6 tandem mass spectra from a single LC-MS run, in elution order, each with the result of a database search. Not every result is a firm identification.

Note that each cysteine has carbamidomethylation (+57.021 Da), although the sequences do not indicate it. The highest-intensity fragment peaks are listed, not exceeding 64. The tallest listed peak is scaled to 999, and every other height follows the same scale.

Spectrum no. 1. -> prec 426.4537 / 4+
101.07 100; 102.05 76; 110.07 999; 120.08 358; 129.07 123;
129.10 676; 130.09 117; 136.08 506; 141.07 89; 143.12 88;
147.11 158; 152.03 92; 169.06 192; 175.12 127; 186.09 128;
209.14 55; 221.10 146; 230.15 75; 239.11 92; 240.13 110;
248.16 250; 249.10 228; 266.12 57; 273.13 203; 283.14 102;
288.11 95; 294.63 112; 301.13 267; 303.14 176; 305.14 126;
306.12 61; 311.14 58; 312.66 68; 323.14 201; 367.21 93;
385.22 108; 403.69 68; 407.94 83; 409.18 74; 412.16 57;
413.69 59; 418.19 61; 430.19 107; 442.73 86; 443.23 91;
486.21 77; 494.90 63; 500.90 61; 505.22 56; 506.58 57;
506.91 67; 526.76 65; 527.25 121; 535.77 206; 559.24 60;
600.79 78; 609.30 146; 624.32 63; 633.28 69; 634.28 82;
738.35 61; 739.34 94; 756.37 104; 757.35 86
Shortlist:
1) GQHYFGQ[+0.9840]KDQQHTK | 80%
2) GQHYFGQKDQ[+0.9840]QHTK | 10%
3) GQHYFGQKDQQ[+0.9840]HTK | 5%
These differ only in where the modification sits.
From protein: Semenogelin-2 (SEMG2, Q02383)
Neutral mass: 1701.786 Da
Ions assigned (top candidate): {"y1": 147.11, "y2": 248.16, "y3": 385.22, "y6": 756.37, "y7²⁺": 442.73, "y9²⁺": 535.77, "y10²⁺": 609.30, "y12³⁺": 506.58, "b2": 186.09, "b3": 323.14, "b4": 486.21, "b5": 633.28, "y1-H2O": 129.10, "y1-NH3": 130.09, "y2-H2O": 230.15, "y3-H2O": 367.21, "y5-NH3": 624.32, "y5-NH3²⁺": 312.66, "y6-H2O": 738.35, "y6-NH3": 739.34, "y9-H2O²⁺": 526.76, "y9-NH3²⁺": 527.25, "y10-NH3²⁺": 600.79, "b2-NH3": 169.06, "b3-H2O": 305.14, "b3-NH3": 306.12, "internal HT-H2O": 221.10, "internal HT": 239.11, "internal QH": 266.12, "internal HY-CO": 273.13, "internal YF-CO": 283.14, "internal HY": 301.13, "internal YF": 311.14, "internal HYFG": 505.22, "imm(Q)": 101.07, "imm(H)": 110.07, "imm(F)": 120.08, "imm(Y)": 136.08, "y12³⁺ iso1": 506.91}

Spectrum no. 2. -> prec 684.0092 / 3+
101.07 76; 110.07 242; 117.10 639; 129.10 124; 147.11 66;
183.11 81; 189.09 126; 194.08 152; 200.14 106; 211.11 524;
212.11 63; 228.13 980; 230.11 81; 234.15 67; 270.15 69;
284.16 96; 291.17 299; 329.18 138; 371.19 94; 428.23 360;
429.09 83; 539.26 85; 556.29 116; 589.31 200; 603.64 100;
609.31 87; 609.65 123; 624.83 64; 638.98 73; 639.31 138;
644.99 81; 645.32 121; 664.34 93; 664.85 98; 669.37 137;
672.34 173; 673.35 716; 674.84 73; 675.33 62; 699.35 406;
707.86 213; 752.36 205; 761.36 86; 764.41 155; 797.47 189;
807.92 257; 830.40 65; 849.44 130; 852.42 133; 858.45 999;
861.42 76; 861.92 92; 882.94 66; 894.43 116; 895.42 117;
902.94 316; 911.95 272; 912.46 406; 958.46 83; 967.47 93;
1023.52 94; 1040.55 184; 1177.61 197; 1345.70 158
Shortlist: not identified
Neutral mass: 2049.006 Da

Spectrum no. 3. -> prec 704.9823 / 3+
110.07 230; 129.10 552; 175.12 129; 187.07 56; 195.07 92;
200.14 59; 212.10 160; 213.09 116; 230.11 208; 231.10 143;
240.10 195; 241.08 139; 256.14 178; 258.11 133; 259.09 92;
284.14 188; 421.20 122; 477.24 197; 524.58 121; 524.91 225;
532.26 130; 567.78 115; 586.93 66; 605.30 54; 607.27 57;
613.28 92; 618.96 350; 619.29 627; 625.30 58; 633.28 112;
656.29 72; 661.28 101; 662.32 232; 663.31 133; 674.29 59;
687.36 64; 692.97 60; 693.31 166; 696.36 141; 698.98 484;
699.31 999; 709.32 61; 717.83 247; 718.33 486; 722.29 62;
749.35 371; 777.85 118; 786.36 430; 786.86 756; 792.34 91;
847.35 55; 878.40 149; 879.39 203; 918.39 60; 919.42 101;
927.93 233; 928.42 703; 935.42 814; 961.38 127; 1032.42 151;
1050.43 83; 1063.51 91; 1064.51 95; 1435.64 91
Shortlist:
1) QEPWHGEN[+0.9840]AKGESGQSTNR | 98%
Modified residues: deamidation on N8
Formula: C86H129N29O34
Calculated monoisotopic mass: 2111.9257 Da
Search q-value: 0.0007
From protein: Semenogelin-1 (SEMG1, P04279)
Neutral mass: 2111.925 Da
Ions assigned: {"y1": 175.12, "y4": 477.24, "y5": 605.30, "y6": 662.32, "y7": 749.35, "y8": 878.40, "y9": 935.42, "y10": 1063.51, "y10²⁺": 532.26, "y11²⁺": 567.78, "y12²⁺": 625.30, "y14": 1435.64, "y14²⁺": 718.33, "y15²⁺": 786.86, "y16³⁺": 586.93, "y17²⁺": 928.42, "y17³⁺": 619.29, "b2": 258.11, "b9": 1050.43, "y9-NH3": 918.39, "y14-H2O²⁺": 709.32, "y15-H2O²⁺": 777.85, "y17-H2O²⁺": 919.42, "b2-H2O": 240.10, "b2-NH3": 241.08, "b5-NH3": 661.28, "b8-H2O": 961.38, "b9-H2O": 1032.42, "b12-NH3²⁺": 674.29, "a2": 230.11, "parent-H2O³⁺": 698.98, "parent-NH3³⁺": 699.31, "internal GE": 187.07, "internal AK": 200.14, "internal PW-CO": 256.14, "internal PW": 284.14, "internal PWH": 421.20, "internal PWHGE": 607.27, "internal PWHGEN[+0.9840]": 722.29, "imm(H)": 110.07}

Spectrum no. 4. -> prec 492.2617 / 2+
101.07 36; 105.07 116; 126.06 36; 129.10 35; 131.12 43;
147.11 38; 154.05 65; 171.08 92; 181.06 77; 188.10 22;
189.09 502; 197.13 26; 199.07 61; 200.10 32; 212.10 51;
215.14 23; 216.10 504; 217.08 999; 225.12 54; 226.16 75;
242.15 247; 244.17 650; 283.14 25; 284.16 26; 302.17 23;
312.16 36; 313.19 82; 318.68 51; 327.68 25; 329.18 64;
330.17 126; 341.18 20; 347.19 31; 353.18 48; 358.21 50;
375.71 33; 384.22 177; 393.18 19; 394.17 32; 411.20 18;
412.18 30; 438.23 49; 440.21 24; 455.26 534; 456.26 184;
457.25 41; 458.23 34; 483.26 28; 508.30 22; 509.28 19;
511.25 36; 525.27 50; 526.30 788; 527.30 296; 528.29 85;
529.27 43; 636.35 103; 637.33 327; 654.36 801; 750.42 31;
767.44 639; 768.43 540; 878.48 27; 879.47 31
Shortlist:
1) SQ[+0.9840]IQAPNPK | 99%
Modified residues: deamidation on Q2
Formula: C42H70N12O15
Calculated monoisotopic mass: 982.5084 Da
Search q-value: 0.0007
From protein: Semenogelin-1 (SEMG1, P04279)
Neutral mass: 982.509 Da
Ions assigned: {"y1": 147.11, "y2": 244.17, "y3": 358.21, "y4": 455.26, "y5": 526.30, "y6": 654.36, "y6²⁺": 327.68, "y7": 767.44, "y7²⁺": 384.22, "b2": 217.08, "b3": 330.17, "b4": 458.23, "b5": 529.27, "y1-H2O": 129.10, "y2-H2O": 226.16, "y3-NH3": 341.18, "y4-NH3": 438.23, "y6-NH3": 637.33, "y7-NH3": 750.42, "y7-NH3²⁺": 375.71, "y8-NH3": 879.47, "b2-H2O": 199.07, "b3-H2O": 312.16, "b4-H2O": 440.21, "b5-H2O": 511.25, "a2": 189.09, "a3": 302.17, "parent-H2O²⁺": 483.26, "internal QA": 200.10, "internal PN": 212.10, "internal IQ": 242.15, "internal APN": 283.14, "internal IQA": 313.19, "internal QAPN": 411.20, "imm(Q)": 101.07}

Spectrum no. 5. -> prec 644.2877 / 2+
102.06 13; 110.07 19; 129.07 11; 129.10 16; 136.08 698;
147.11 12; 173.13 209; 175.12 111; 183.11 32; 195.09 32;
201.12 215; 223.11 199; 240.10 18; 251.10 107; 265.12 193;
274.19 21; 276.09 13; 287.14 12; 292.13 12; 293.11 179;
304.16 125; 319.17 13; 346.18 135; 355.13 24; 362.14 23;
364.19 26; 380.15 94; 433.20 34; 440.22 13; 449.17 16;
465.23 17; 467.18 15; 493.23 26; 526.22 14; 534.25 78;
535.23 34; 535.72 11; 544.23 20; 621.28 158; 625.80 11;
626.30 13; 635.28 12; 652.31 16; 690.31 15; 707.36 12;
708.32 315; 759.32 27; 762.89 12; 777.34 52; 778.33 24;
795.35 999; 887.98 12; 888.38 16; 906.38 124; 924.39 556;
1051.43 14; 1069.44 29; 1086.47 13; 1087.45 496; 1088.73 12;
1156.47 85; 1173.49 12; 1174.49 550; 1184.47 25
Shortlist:
1) ISYQ[+0.9840]SSSTEER | 99%
Modified residues: deamidation on Q4
Formula: C52H82N14O24
Calculated monoisotopic mass: 1286.5626 Da
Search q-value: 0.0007
Neutral mass: 1286.561 Da
Ions assigned: {"y1": 175.12, "y2": 304.16, "y3": 433.20, "y4": 534.25, "y5": 621.28, "y6": 708.32, "y7": 795.35, "y8": 924.39, "y9": 1087.45, "y9²⁺": 544.23, "y10": 1174.49, "b2": 201.12, "b3": 364.19, "b4": 493.23, "y2-NH3": 287.14, "y6-H2O": 690.31, "y7-H2O": 777.34, "y8-H2O": 906.38, "y9-H2O": 1069.44, "y9-H2O²⁺": 535.23, "y9-NH3²⁺": 535.72, "y10-H2O": 1156.47, "b2-H2O": 183.11, "b3-H2O": 346.18, "a2": 173.13, "a4": 465.23, "parent-H2O²⁺": 635.28, "internal SY-CO": 223.11, "internal SY": 251.10, "internal YQ[+0.9840]-CO": 265.12, "internal YQ[+0.9840]": 293.11, "internal SYQ[+0.9840]-H2O": 362.14, "internal SYQ[+0.9840]": 380.15, "internal SYQ[+0.9840]S": 467.18, "imm(E)": 102.06, "imm(Y)": 136.08}

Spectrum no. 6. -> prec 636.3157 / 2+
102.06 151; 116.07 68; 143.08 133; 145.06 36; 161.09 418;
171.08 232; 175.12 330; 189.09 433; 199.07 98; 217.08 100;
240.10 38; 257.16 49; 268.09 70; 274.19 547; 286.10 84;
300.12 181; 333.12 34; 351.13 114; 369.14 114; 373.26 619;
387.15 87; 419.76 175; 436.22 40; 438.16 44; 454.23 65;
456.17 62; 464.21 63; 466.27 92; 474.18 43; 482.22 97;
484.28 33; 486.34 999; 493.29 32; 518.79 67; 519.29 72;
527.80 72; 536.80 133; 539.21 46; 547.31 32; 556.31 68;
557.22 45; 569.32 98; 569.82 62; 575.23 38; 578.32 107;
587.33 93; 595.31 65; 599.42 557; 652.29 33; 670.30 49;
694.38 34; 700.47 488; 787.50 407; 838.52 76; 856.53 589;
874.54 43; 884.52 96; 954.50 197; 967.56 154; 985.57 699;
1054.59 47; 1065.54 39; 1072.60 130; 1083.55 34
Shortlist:
1) TSES[+79.9663]STILVVR | 99%
Modified residues: phosphorylation on S4
Formula: C50H91N14O22P
Calculated monoisotopic mass: 1270.6170 Da
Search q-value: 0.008
Neutral mass: 1270.617 Da
Ions assigned: {"y1": 175.12, "y2": 274.19, "y3": 373.26, "y4": 486.34, "y5": 599.42, "y6": 700.47, "y7": 787.50, "y8": 954.50, "y9": 1083.55, "b2": 189.09, "y2-NH3": 257.16, "y8-H3PO4": 856.53, "y9-H3PO4": 985.57, "y9-H2O": 1065.54, "y9-H3PO4²⁺": 493.29, "y10-H3PO4": 1072.60, "y10-H3PO4²⁺": 536.80, "b2-H2O": 171.08, "b3-H2O": 300.12, "b4-H3PO4": 387.15, "b5-H3PO4": 474.18, "b6-H3PO4": 575.23, "a2": 161.09, "parent-H3PO4²⁺": 587.33, "internal SE-H2O": 199.07, "internal SE": 217.08, "imm(E)": 102.06}

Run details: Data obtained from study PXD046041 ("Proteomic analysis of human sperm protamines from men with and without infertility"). organism=Homo sapiens. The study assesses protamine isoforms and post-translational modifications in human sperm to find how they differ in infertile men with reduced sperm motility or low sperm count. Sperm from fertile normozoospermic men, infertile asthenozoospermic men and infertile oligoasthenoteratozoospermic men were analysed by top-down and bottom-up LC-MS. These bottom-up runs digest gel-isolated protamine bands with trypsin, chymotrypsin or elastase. The sample was digested using trypsin. Mass spectrometer: Orbitrap Fusion Lumos.